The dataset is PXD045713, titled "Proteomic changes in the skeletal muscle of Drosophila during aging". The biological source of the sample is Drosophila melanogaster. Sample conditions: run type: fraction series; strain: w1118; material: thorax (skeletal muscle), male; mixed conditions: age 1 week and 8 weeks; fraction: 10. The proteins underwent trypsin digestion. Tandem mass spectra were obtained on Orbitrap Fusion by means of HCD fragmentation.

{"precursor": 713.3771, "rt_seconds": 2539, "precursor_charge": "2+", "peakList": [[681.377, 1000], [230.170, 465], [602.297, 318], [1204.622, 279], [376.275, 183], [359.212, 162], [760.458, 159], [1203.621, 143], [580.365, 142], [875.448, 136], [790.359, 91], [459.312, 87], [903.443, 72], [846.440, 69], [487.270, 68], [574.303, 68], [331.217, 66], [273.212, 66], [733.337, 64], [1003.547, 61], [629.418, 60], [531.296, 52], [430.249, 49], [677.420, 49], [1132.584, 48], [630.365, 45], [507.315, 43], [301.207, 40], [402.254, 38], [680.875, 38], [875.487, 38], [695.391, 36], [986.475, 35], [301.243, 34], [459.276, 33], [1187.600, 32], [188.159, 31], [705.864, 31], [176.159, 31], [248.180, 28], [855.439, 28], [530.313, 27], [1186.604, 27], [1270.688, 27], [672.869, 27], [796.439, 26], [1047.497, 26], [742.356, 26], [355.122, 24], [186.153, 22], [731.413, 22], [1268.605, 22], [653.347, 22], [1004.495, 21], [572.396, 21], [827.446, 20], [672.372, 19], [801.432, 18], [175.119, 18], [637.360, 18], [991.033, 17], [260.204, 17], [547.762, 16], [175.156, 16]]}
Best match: [TMT6plex]-EQDMGIM[Oxidation]K[TMT6plex]
Chance of being right: 80%
Alternative assignments: [TMT6plex]-EQDM[Oxidation]GIMK[TMT6plex] (15%)
These differ only in where the modification sits.
Source protein: Aminomethyltransferase (Gcst, Q5BII9) | Location: 147-154 | Observed mass: 1424.740 Da
Matched peaks for the first candidate:
681.377	p-CH4SO^2+
230.170	intact tag
602.297	b3
376.275	y1
359.212	b1
760.458	y5-CH4SO
875.448	a6
790.359	b5
459.312	y2-CH4SO
903.443	b6
487.270	b2
574.303	a3
331.217	a1
733.337	b4
1003.547	y7-CH4SO
629.418	y4-CH4SO
875.487	y6-CH4SO
986.475	b7-CH4SO
459.276	a2
572.396	y3-CH4SO